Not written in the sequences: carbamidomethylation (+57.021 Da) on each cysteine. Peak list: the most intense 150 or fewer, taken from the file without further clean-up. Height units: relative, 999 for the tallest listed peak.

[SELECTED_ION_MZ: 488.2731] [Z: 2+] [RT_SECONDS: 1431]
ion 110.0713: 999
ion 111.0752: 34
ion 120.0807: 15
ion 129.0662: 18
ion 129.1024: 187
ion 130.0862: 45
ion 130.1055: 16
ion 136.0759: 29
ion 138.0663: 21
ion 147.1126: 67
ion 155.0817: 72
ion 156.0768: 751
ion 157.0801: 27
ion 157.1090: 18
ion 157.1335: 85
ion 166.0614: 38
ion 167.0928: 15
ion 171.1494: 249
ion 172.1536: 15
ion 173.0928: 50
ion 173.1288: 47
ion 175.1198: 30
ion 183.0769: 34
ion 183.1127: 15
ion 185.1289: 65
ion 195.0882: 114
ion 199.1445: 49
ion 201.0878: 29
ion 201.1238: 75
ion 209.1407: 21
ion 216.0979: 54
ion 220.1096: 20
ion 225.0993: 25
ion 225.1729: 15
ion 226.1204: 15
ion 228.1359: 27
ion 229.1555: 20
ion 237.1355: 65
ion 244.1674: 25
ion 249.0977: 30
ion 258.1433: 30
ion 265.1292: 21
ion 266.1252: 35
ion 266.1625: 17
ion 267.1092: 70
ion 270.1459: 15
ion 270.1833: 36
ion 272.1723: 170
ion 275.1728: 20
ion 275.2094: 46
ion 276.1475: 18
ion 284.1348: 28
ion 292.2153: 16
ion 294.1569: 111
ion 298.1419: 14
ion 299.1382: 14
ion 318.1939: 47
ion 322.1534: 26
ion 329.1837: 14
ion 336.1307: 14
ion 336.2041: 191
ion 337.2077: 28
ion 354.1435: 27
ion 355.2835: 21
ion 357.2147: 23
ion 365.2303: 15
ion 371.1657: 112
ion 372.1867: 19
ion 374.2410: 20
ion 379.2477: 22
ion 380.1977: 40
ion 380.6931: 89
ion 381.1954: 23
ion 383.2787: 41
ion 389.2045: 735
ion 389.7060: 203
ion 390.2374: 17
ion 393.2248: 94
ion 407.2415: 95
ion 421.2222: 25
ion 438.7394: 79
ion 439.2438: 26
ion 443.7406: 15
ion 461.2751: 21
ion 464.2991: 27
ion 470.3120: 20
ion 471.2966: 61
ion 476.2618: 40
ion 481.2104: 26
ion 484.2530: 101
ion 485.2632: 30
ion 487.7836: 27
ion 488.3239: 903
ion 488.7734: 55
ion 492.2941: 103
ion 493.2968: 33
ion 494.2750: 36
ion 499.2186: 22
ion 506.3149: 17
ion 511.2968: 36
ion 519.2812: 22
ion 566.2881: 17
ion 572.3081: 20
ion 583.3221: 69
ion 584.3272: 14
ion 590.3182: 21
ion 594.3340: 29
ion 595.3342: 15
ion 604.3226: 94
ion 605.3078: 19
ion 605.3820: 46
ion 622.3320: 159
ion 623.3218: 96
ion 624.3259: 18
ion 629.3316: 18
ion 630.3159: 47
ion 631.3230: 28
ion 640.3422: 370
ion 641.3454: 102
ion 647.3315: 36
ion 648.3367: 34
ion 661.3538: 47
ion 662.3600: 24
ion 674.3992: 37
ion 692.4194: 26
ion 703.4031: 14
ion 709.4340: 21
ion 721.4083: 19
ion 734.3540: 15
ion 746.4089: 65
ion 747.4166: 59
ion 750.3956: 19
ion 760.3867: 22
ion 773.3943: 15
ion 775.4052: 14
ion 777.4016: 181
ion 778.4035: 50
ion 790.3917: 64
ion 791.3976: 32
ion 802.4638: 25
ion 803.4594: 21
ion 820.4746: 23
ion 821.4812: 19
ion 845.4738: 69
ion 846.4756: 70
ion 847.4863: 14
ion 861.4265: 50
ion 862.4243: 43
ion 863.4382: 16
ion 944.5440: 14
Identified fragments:
| m/z | ion |
|---|---|
| 156.08 | y1 |
| 284.13 | y2 |
| 371.17 | y3 |
| 484.25 | y4 |
| 583.32 | y5 |
| 640.34 | y6 |
| 777.40 | y7 |
| 389.20 | y7²⁺ |
| 438.74 | y8²⁺ |
| 199.14 | b2 |
| 336.20 | b3 |
| 393.22 | b4 |
| 492.29 | b5 |
| 605.38 | b6 |
| 820.47 | b8 |
| 138.07 | y1-H2O |
| 266.13 | y2-H2O |
| 267.11 | y2-NH3 |
| 354.14 | y3-NH3 |
| 622.33 | y6-H2O |
| 623.32 | y6-NH3 |
| 380.20 | y7-H2O²⁺ |
| 380.69 | y7-NH3²⁺ |
| 318.19 | b3-H2O |
| 674.40 | b7-H2O |
| 802.46 | b8-H2O |
| 171.15 | a2 |
| 365.23 | a4 |
| 464.30 | a5 |
| 167.09 | internal HG-CO |
| 173.13 | internal IS-CO |
| 183.11 | internal IS-H2O |
| 195.09 | internal HG |
| 201.12 | internal IS |
| 209.14 | internal VH-CO |
| 216.10 | internal SQ |
| 237.14 | internal VH |
| 270.18 | internal GVI |
| 294.16 | internal VHG |
| 329.18 | internal ISQ |
| 357.21 | internal GVIS |
| 407.24 | internal HGVI |
| 110.07 | imm. H |
| 111.08 | imm. H 13C |
| 157.08 | y1 13C |
| 172.15 | a2 13C |
| 337.21 | b3 13C |
| 381.20 | y7-NH3²⁺ 13C |
| 389.71 | y7²⁺ 13C |
| 439.24 | y8²⁺ 13C |
| 493.30 | b5 13C |
| 584.33 | y5 13C |
| 624.33 | y6-NH3 13C |
| 641.35 | y6 13C |
| 778.40 | y7 13C |
| 821.48 | b8 13C |
Peptide: VVHGVISQH
Posterior probability: 99%
Modifications: none
Elemental formula: C43H70N14O12
Precursor error: +1.9 ppm
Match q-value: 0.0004
Specificity: one end was not made by the enzyme
Order not fixed by the main ion series: none

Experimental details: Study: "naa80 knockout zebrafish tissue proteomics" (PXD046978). Biological source: Danio rerio. Experimental condition: material: gut; genotype: wild type. The proteins were cleaved with trypsin. For these measurements the instrument was Orbitrap Exploris 480 and fragmentation was done by HCD.